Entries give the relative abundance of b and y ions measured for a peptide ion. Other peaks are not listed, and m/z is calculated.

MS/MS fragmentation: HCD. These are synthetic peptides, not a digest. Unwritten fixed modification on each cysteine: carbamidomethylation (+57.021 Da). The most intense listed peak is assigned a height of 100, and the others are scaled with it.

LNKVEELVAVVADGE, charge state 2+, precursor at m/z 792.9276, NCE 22
148.060 7 y1+
205.082 18 y2+
228.134 3 b2+
320.109 25 y3+
356.229 4 b3+
391.146 59 y4+
455.298 7 b4+
463.271 1 b8++
490.214 100 y5+
498.790 15 b9++
548.324 31 b10++
584.340 11 b5+
589.283 23 y6+
597.858 24 b11++
633.377 9 b12++
660.320 55 y7+
690.890 18 b13++
713.383 10 b6+
719.401 6 b14++
736.386 1 y14++
759.388 14 y8+
826.467 19 b7+
872.472 4 y9+
925.535 57 b8+
996.572 27 b9+
1001.515 3 y10+
1095.641 72 b10+
1130.558 2 y11+
1194.709 35 b11+
1229.626 1 y12+
1265.746 10 b12+
1357.721 1 y13+
1380.773 3 b13+
1437.795 1 b14+

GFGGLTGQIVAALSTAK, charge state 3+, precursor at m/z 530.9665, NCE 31
147.113 46 y1+
205.097 76 b2+
260.160 12 y5++
262.119 16 b3+
319.140 10 b4+
406.230 17 y4+
432.224 35 b5+
501.303 29 y10++
519.314 22 y5+
533.272 31 b6+
590.351 41 y6+
661.388 71 y7+
718.352 86 b8+
760.456 42 y8+
831.436 100 b9+
873.540 18 y9+
930.504 17 b10+
1072.579 11 b12+

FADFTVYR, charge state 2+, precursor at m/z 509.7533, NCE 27
175.119 5 y1+
219.113 43 b2+
269.653 1 y4++
334.140 29 b3+
338.182 8 y2+
343.187 1 y5++
400.701 1 y6++
437.251 12 y3+
481.208 1 b4+
538.298 33 y4+
582.256 1 b5+
681.324 1 b6+
685.367 34 y5+
800.394 100 y6+
871.431 32 y7+

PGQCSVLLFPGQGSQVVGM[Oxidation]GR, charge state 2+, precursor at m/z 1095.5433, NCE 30
155.081 1 b2+
175.119 5 y1+
232.140 4 y2+
283.140 35 b3+
436.197 14 y4+
443.171 27 b4+
530.203 14 b5+
535.266 8 y5+
629.271 26 b6+
634.334 4 y6+
742.355 45 b7+
762.393 2 y7+
855.439 38 b8+
906.446 8 y9+
1002.508 23 b9+
1034.505 2 y10+
1091.526 4 y11+
1099.560 1 b10+
1188.579 100 y12+
1335.647 40 y13+
1448.731 19 y14+
1561.816 15 y15+
1660.884 3 y16+

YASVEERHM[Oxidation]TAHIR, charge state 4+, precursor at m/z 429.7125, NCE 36
175.119 100 y1+
213.135 7 y3++
235.108 23 b2+
288.203 28 y2+
322.140 5 b3+
425.262 41 y3+
465.570 5 y11+++
496.299 47 y4+
519.275 20 y8++
583.796 35 y9++
597.347 43 y5+
648.317 75 y10++
697.852 17 y11++
741.368 14 y12++

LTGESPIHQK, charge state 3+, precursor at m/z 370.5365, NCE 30
147.113 19 y1+
206.619 1 y3++
215.139 22 b2+
275.171 26 y2+
311.687 48 y5++
355.203 47 y6++
412.230 95 y3+
419.725 3 y7++
448.235 11 y8++
498.759 9 y9++
525.314 26 y4+
622.367 100 y5+
709.399 84 y6+
838.442 15 y7+
895.463 17 y8+

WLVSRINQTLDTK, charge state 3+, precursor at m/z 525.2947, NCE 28
147.113 4 y1+
248.160 29 y2+
300.171 12 b2+
363.187 2 y3+
399.239 1 b3+
476.271 2 y4+
499.283 1 b8++
544.807 1 y9++
577.319 2 y5+
588.323 21 y10++
637.857 100 y11++
694.399 52 y12++
705.378 1 y6+
714.386 1 b12++
755.456 1 b6+
819.421 1 y7+
997.558 1 b8+